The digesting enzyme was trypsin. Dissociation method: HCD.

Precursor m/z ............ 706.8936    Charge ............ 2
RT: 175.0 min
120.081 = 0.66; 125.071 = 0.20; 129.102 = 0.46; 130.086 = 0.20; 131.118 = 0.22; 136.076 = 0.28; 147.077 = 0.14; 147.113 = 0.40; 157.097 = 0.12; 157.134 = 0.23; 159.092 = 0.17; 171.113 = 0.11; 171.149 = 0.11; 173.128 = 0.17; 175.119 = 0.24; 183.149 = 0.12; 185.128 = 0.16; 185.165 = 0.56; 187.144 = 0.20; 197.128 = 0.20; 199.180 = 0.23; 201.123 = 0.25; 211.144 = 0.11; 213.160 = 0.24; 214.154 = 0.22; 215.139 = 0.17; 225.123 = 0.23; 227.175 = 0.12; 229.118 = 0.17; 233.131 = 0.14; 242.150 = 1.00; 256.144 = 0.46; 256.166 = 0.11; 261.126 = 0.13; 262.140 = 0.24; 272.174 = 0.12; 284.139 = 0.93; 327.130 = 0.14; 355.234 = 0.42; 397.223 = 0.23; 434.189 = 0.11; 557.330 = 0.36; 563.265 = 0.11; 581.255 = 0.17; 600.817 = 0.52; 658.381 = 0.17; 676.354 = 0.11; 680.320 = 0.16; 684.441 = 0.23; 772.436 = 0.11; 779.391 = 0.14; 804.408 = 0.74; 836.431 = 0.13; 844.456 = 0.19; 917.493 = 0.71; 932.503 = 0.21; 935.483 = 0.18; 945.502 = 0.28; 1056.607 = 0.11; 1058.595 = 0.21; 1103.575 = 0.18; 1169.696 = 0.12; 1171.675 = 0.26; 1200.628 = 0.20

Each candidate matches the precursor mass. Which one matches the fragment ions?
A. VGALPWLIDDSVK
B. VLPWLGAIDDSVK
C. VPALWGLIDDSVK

Option B, VLPWLGAIDDSVK.

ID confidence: very high, 99%
Peak assignments:
129.102 → y1-H2O
130.086 → y1-NH3
147.113 → y1
159.092 → immonium W
185.165 → a2
213.160 → b2
397.223 → LPW internal
563.265 → y5
600.817 → y11 2+
676.354 → y6
804.408 → y8
917.493 → y9
1103.575 → y10
1200.628 → y11
Probably mixed in: QLLDSGLPSLLVR, 2+, precursor 705.92. Ions: y1 175.119, b2 242.150, b3 355.234, y6 684.441, y10 1056.607, y11 1169.696